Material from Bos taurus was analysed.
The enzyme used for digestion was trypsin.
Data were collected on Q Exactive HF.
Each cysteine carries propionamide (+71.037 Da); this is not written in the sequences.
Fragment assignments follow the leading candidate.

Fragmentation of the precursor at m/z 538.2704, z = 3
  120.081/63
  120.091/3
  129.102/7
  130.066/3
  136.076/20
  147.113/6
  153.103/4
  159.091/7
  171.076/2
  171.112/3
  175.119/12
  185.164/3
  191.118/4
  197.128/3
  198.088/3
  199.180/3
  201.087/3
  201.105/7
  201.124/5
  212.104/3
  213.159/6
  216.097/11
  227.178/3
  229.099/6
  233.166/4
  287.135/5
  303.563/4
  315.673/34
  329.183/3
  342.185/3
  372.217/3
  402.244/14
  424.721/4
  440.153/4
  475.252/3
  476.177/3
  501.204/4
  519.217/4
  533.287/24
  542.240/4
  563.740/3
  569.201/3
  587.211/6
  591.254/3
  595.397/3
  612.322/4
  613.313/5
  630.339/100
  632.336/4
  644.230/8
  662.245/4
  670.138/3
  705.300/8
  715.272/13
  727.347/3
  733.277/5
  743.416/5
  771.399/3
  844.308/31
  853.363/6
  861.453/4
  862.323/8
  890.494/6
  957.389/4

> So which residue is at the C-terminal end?
R (arginine).

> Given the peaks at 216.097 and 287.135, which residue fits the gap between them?
They sit 71.038 apart, and that matches alanine (A) (residue mass 71.037).

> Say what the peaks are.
{"y1": 175.119, "y3": 402.244, "y4": 533.287, "y5": 630.339, "y5++": 315.673, "y6": 743.416, "y6++": 372.217, "y7": 890.494, "b2": 216.097, "b3": 287.135, "y5-NH3": 613.313, "b2-H2O": 198.088, "b5-H2O": 542.240, "b6-H2O": 705.300, "int. PM-CO": 201.105, "int. PM": 229.099, "int. LPM": 342.185, "imm F": 120.081, "imm Y": 136.076, "imm W": 159.091}

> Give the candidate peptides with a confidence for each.
NTAWSYFLPMLNR, secure, 99%

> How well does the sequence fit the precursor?
Calculation gives m/z 538.2695, hence an error of +1.6 ppm.

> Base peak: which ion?
The signal at m/z 630.339 is annotated y5: the last 5 residues (PMLNR), charge 1+.